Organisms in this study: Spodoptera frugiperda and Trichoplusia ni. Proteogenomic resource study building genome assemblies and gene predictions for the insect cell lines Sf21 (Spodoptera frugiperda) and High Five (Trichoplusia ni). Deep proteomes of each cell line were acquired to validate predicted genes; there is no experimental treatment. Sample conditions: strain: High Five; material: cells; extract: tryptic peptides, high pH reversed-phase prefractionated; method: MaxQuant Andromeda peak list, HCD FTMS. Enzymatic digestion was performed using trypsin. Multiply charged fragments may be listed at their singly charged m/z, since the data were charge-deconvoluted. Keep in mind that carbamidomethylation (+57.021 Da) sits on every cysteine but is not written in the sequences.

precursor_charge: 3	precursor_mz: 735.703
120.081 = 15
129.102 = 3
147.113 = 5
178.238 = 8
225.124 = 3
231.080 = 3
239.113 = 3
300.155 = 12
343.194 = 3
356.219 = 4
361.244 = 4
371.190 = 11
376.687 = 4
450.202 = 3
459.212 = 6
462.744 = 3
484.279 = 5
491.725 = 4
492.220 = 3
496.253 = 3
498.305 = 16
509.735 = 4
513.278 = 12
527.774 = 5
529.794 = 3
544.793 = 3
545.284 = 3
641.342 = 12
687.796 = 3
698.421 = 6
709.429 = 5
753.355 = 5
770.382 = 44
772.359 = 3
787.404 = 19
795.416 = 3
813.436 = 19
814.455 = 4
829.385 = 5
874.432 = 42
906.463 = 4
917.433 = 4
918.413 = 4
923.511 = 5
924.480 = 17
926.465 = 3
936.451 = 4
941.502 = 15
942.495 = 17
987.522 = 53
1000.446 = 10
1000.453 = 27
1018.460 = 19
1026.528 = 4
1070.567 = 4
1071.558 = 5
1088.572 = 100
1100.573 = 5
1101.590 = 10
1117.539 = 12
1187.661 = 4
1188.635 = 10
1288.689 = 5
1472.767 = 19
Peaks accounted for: y1 at 147.113 | y3 at 361.244 | y4 at 498.305 | y6 at 698.421 | y7 at 813.436 | y8 at 941.502 | y9 at 1088.572 | y9++ at 544.793 | y10 at 1187.661 | y11 at 1288.689 | b4 at 513.278 | b5 at 641.342 | b6 at 770.382 | b7++ at 459.212 | b8 at 1018.460 | b8++ at 509.735 | b9 at 1117.539 | y1-H2O at 129.102 | y8-H2O at 923.511 | y8-NH3 at 924.480 | y8-NH3++ at 462.744 | y9-H2O at 1070.567 | y9-NH3 at 1071.558 | b4-NH3 at 496.253 | b6-NH3 at 753.355 | b6-H2O++ at 376.687 | b7-H2O++ at 450.202 | b8-H2O at 1000.453 | internal HT at 239.113 | imm(F) at 120.081
Peptide matches: {"QRLDQEM(+15.99)TVFQDSLHTLK": "98%"}
Mods: oxidation on M7; Chemical formula: C94H153N27O32S; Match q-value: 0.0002; Observed mass: 2204.087 Da; Residues whose order the peaks leave open: Q1-D4, S13-L14, T16-L17